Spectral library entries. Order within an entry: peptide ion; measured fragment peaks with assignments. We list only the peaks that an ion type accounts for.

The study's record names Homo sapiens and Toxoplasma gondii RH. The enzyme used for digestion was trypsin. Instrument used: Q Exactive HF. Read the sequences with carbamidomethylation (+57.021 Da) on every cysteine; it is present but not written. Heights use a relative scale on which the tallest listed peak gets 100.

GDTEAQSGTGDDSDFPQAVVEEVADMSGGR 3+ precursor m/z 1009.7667
120.0813	1	immonium F
226.1189	4	PQ internal
289.1631	1	y3
297.1562	5	PQA internal
358.1617	2	VEE internal
376.1957	3	y4
385.1361	1	b4-H2O
396.2256	3	PQAV internal
403.1468	1	b4
456.1749	2	b5-H2O
474.1861	3	b5
495.2940	1	PQAVV internal
507.2353	16	y5
584.2303	2	b6-H2O
602.2407	5	b6
622.2620	17	y6
671.2590	2	b7-H2O
689.2766	3	b7
693.2993	31	y7
746.3030	1	b8
772.8771	4	y15++
775.3366	1	y8-NH3
792.3673	25	y8
847.3491	3	b9
903.3982	4	y9-H2O
921.4121	31	y9
1032.4384	8	y10-H2O
1050.4536	71	y10
1131.5070	3	y11-H2O
1149.5219	100	y11
1248.5933	41	y12
1319.6400	32	y13
1336.4882	8	b14
1465.5380	14	b15-H2O
1483.5496	26	b15
1544.7418	27	y15
Probability correct: 99%

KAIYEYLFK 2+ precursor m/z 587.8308
120.0812	6	immonium F
129.1029	22	y1-H2O
130.0866	4	y1-NH3
136.0760	5	immonium Y
147.1129	7	y1
183.1133	4	b2-NH3
200.1397	3	b2
233.1652	2	LF-CO internal
261.1595	1	LF internal
265.1185	3	YE-CO internal
277.1548	10	y2-NH3
285.2294	2	a3
293.1135	18	YE internal
294.1817	23	y2
313.2228	3	b3
348.1923	3	AIY internal
406.1980	23	IYE internal
407.2650	18	y3
424.2216	3	YLF internal
456.1764	39	YEY internal
477.2333	19	AIYE internal
553.2701	3	EYLF internal
570.3334	33	y4
605.3344	12	b5
682.3484	9	y5-NH3
699.3728	24	y5
740.3978	8	a6
751.3667	15	b6-NH3
768.3937	36	b6
862.4360	87	y6
881.4723	20	b7
975.5234	92	y7
1046.5580	100	y8
Probability correct: 99%